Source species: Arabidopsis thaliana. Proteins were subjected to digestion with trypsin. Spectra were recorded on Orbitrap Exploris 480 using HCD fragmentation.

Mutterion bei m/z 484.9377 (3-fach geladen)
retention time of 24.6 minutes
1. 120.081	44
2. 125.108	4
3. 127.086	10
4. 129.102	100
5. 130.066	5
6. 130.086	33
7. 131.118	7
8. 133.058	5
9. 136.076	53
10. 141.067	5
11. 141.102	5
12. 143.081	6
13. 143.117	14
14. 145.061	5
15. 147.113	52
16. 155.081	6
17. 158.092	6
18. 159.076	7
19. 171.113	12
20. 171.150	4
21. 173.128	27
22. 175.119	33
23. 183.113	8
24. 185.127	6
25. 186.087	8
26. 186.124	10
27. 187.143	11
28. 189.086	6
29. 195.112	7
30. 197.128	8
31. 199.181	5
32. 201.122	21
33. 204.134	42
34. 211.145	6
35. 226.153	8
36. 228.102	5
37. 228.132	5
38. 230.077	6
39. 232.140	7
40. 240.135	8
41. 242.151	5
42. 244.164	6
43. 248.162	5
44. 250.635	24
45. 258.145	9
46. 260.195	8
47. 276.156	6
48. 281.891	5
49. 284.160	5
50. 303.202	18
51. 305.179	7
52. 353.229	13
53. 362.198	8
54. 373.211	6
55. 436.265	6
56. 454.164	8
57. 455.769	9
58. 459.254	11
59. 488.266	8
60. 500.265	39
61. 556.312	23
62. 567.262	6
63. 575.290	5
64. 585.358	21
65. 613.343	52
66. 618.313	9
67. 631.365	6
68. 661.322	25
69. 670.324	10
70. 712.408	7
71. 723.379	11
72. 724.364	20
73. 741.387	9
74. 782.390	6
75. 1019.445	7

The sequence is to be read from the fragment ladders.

At charge 3+, a precursor m/z of 484.9377 gives a neutral mass of 1451.791 Da.

y ladder from the C-terminus, baseline water + proton = 19.018:
y1 147.113: +128.095 = K
y2 204.134: +57.021 = G
y3 305.179: +101.045 = T
y4 362.198: +57.019 = G
y5 459.254: +97.056 = P
y6 556.312: +97.058 = P
y8 741.387: +185.075 = a gap (could be A + N, or G + Q, in either order)
Delta (MH+ - last y): 711.41 = a gap, not read here

b series read N-terminus first; origin at a proton (1.007):
b 353.229: +352.222 = a gap, not read here
b 500.265: +147.036 = M(+15.99)
b 613.343: +113.078 = L/I
b 712.408: +99.065 = V

Together the steps give [gap 352.222]M[+15.9949]LV[gap 185.075]PPGTGK, with each open stretch written as its mass. L stands for leucine or isoleucine, which have the same mass.

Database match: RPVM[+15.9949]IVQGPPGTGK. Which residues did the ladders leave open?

RPV weighs 352.222, for the gap of 352.222.
QG weighs 185.080, for the gap of 185.075.
Whole peptide: calculated 1451.792 Da, measured 1451.791.

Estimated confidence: high
Marked peaks:
147.113,y1
204.134,y2
305.179,y3
362.198,y4
459.254,y5
556.312,y6
741.387,y8
353.229,b3
500.265,b4
250.635,b4++
613.343,b5
712.408,b6
129.102,y1-H2O
130.086,y1-NH3
186.124,y2-H2O
723.379,y8-H2O
724.364,y8-NH3
436.265,b4-CH4SO